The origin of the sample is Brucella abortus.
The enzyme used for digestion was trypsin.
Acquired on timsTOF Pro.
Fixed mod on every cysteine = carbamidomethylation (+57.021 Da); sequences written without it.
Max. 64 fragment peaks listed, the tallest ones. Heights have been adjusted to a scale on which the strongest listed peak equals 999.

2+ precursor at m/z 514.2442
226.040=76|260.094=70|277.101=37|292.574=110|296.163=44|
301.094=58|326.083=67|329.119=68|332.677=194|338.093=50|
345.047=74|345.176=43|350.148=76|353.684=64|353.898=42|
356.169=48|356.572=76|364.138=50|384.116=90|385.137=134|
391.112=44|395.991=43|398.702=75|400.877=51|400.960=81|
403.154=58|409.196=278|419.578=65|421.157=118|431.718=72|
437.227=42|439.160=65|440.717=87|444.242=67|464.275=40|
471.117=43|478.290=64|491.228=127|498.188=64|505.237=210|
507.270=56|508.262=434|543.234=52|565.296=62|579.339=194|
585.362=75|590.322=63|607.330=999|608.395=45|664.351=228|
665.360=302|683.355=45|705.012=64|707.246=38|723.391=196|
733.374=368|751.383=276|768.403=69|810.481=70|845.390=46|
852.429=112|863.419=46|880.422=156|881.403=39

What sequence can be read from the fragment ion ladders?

Precursor at m/z 514.2442 and 2+, hence neutral mass 1026.474 Da.

y series (read from the C-terminus; start 19.018, water plus a proton):
y2 277.101: +258.083 = a mass that would fit E + E
y3 364.138: +87.037 = S
y4 421.157: +57.019 = G
Subtract the last y ion from the whole peptide (MH+): 606.32 = an unread stretch

For the b series, read from the N-terminus and start from a proton (1.007):
b? 409.196: +408.189 = an unread stretch
b? 508.262: +99.066 = V
b? 607.330: +99.068 = V
b? 664.351: +57.021 = G
b? 751.383: +87.032 = S
b? 880.422: +129.039 = E
Beyond the last b ion, up to the whole peptide (MH+, less water): 129.05 = E

The steps fix (408.189 Da)VVGSEE, where a mass stands for residues that they leave open.

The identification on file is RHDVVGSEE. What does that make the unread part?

RHD accounts for the 408.189 gap (calc. 408.187).
Total: 1026.473 Da calculated, 1026.474 Da from the precursor.

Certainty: 99%
Peak annotations: 277.101 is y2; 332.677 is b6++; 364.138 is y3; 409.196 is b3; 421.157 is y4; 440.717 is b8++; 491.228 is b4-NH3; 505.237 is precursor-H2O++; 508.262 is b4; 579.339 is a5; 607.330 is b5; 664.351 is b6; 723.391 is a7; 733.374 is b7-H2O; 751.383 is b7; 852.429 is a8; 880.422 is b8